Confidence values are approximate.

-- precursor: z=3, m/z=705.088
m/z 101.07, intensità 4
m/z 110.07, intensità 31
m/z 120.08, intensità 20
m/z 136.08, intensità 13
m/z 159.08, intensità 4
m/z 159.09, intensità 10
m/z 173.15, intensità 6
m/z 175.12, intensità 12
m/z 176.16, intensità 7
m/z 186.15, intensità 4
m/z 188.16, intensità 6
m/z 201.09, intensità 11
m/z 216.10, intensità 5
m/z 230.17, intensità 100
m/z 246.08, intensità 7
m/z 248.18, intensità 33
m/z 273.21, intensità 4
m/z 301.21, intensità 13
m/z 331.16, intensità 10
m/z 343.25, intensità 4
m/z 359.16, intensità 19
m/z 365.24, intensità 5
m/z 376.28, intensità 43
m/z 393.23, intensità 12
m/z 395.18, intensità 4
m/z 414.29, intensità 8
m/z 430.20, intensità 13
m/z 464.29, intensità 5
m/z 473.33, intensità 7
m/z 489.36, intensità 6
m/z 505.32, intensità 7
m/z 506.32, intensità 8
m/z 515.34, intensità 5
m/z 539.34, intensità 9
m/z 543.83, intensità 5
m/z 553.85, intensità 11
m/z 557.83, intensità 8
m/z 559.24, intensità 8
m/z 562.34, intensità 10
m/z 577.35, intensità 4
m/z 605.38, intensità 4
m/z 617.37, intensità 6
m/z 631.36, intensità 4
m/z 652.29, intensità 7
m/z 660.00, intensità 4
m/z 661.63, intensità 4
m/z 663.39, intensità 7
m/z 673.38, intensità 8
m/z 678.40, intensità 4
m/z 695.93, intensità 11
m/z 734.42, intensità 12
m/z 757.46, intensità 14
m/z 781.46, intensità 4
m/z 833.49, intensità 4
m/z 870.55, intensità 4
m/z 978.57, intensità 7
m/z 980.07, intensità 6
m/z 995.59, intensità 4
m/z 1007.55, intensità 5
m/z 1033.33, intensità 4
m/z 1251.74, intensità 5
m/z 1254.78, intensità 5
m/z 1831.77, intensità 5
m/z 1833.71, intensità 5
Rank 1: [TMT6plex]-YIATITDK[TMT6plex]EMLK[TMT6plex] (prob. 0.99)
Formula: C88[13C]12H168N17[15N]3O26S
Calculated monoisotopic mass: 2112.2473 Da
Intensity explained: 33%
Backbone bonds with an ion: 7 of 11
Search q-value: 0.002
Observed mass: 2112.242 Da
Ion assignments:
m/z 101.07, intensità 4 "?"
m/z 110.07, intensità 31 "?"
m/z 120.08, intensità 20 "?"
m/z 136.08, intensità 13 "immonium Y"
m/z 159.08, intensità 4 "?"
m/z 159.09, intensità 10 "?"
m/z 173.15, intensità 6 "?"
m/z 175.12, intensità 12 "?"
m/z 176.16, intensità 7 "?"
m/z 186.15, intensità 4 "?"
m/z 188.16, intensità 6 "?"
m/z 201.09, intensità 11 "?"
m/z 216.10, intensità 5 "?"
m/z 230.17, intensità 100 "tag ion"
m/z 246.08, intensità 7 "?"
m/z 248.18, intensità 33 "?"
m/z 273.21, intensità 4 "?"
m/z 301.21, intensità 13 "?"
m/z 331.16, intensità 10 "?"
m/z 343.25, intensità 4 "?"
m/z 359.16, intensità 19 "?"
m/z 365.24, intensità 5 "a1"
m/z 376.28, intensità 43 "y1"
m/z 393.23, intensità 12 "b1"
m/z 395.18, intensità 4 "?"
m/z 414.29, intensità 8 "?"
m/z 430.20, intensità 13 "?"
m/z 464.29, intensità 5 "?"
m/z 473.33, intensità 7 "?"
m/z 489.36, intensità 6 "y2"
m/z 505.32, intensità 7 "?"
m/z 506.32, intensità 8 "b2"
m/z 515.34, intensità 5 "?"
m/z 539.34, intensità 9 "?"
m/z 543.83, intensità 5 "?"
m/z 553.85, intensità 11 "y5^2"
m/z 557.83, intensità 8 "?"
m/z 559.24, intensità 8 "?"
m/z 562.34, intensità 10 "?"
m/z 577.35, intensità 4 "b3"
m/z 605.38, intensità 4 "?"
m/z 617.37, intensità 6 "?"
m/z 631.36, intensità 4 "?"
m/z 652.29, intensità 7 "?"
m/z 660.00, intensità 4 "?"
m/z 661.63, intensità 4 "?"
m/z 663.39, intensità 7 "?"
m/z 673.38, intensità 8 "?"
m/z 678.40, intensità 4 "b4"
m/z 695.93, intensità 11 "?"
m/z 734.42, intensità 12 "?"
m/z 757.46, intensità 14 "?"
m/z 781.46, intensità 4 "?"
m/z 833.49, intensità 4 "?"
m/z 870.55, intensità 4 "?"
m/z 978.57, intensità 7 "?"
m/z 980.07, intensità 6 "?"
m/z 995.59, intensità 4 "?"
m/z 1007.55, intensità 5 "b7"
m/z 1033.33, intensità 4 "?"
m/z 1251.74, intensità 5 "?"
m/z 1254.78, intensità 5 "?"
m/z 1831.77, intensità 5 "?"
m/z 1833.71, intensità 5 "?"

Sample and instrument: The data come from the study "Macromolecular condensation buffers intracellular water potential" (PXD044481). Source organism: Mus musculus. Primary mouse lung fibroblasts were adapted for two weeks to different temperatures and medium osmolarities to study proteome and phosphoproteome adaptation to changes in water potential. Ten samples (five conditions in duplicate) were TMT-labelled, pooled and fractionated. Lysis in urea, Lys-C/trypsin digestion, TMT10plex labelling, pooled, basic pH reverse-phase fractionation into 18 fractions, nanoLC-MS/MS on Q Exactive Plus, data-dependent acquisition. Conditions of this sample: material: primary lung fibroblasts; tmt channels: control, hypoosmotic, hyperosmotic, low temperature, high temperature (duplicates) mixed in one run. Digestion of the proteins employed trypsin. Dissociation method: HCD.